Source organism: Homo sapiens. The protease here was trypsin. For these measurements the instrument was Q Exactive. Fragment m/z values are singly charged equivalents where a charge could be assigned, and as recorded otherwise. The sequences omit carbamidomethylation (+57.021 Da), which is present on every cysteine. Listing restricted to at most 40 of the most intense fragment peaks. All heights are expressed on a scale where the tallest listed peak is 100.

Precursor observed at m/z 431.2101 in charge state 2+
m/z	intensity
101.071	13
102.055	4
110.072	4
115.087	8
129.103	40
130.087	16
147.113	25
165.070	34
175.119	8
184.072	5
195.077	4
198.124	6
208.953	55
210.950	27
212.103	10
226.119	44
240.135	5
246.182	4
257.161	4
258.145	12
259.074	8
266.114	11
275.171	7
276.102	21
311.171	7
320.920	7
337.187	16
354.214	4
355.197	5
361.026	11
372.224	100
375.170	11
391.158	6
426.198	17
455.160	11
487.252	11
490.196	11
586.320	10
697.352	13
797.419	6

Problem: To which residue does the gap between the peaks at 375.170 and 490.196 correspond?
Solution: Difference 115.026, in line with aspartate (D) (residue mass 115.027).

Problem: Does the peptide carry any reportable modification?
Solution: Yes, it has oxidation on M1.

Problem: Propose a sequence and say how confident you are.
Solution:
#1 M[Oxidation]QVDPQK	confident

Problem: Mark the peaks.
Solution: y1+ at 147.113, y2+ at 275.171, y3+ at 372.224, y4+ at 487.252, y5+ at 586.320, b2+ at 276.102, b3+ at 375.170, b4+ at 490.196, y1-H2O+ at 129.103, y1-NH3+ at 130.087, y2-H2O+ at 257.161, y2-NH3+ at 258.145, y3-H2O+ at 354.214, y3-NH3+ at 355.197, y6-NH3+ at 697.352, b2-CH4SO+ at 212.103, b2-NH3+ at 259.074, b3-CH4SO+ at 311.171, b4-CH4SO+ at 426.198, int(PQ-CO) at 198.124, int(PQ) at 226.119, immonium Q at 101.071